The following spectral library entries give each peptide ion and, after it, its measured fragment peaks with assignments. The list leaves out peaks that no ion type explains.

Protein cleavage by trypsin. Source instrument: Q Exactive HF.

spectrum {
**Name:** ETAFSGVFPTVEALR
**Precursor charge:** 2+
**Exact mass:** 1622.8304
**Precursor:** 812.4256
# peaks
[175.119]=43 y1
[201.123]=8 int(TV)
[213.087]=34 b2-H2O
[284.123]=26 b3-H2O
[302.134]=18 b3
[359.239]=13 y3
[785.449]=100 y7
[932.517]=87 y8
[1088.607]=57 y10
[1089.610]=61 y10 iso1
[1175.640]=75 y11
[1176.643]=92 y11 iso1
}
How sure: confident, 99%